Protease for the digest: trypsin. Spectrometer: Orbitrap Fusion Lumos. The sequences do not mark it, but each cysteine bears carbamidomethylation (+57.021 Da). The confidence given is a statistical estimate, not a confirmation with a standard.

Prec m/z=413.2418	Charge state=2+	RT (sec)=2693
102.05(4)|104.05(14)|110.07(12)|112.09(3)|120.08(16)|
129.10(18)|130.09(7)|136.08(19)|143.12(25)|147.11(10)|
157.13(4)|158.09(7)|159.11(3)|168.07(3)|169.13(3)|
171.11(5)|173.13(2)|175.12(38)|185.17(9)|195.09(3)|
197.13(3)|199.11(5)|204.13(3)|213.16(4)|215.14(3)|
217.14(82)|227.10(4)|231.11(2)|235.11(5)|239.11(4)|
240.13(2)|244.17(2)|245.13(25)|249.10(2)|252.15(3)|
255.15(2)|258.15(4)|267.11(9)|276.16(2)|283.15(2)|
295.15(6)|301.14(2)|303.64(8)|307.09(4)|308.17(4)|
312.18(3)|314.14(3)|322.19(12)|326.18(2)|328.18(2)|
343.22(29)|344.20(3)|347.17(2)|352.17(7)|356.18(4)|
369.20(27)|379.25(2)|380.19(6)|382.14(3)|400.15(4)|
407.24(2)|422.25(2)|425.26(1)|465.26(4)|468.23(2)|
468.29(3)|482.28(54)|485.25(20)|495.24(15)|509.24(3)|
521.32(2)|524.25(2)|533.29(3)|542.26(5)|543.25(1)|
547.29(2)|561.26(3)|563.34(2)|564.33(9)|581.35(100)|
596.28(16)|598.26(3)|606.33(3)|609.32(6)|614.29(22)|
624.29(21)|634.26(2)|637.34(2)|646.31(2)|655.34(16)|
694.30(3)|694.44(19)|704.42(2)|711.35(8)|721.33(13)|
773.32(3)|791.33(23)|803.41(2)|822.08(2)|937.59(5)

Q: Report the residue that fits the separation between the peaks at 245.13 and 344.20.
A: The gap comes to 99.07. The residue that fits is valine (V), residue mass 99.07.

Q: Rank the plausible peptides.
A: MIVLGHR
Probability: 0.99

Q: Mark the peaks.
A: 104.05 is immonium M; 110.07 is immonium H; 112.09 is immonium R-17; 143.12 is LG-28 internal; 158.09 is y1-17; 171.11 is LG internal; 175.12 is y1; 185.17 is IV-28 internal; 195.09 is GH internal; 213.16 is IV internal; 217.14 is a2; 245.13 is b2; 295.15 is y2-17; 312.18 is y2; 344.20 is b3; 352.17 is y3-17; 369.20 is y3; 407.24 is VLGH internal; 465.26 is y4-17; 482.28 is y4; 564.33 is y5-17; 581.35 is y5; 694.44 is y6

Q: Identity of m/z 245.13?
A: The m/z 245.13 peak is b2, meaning the first 2 residues (MI), charge 1+.

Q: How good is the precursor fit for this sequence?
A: The deviation from the calculated m/z of 413.2418 is 0.0 ppm.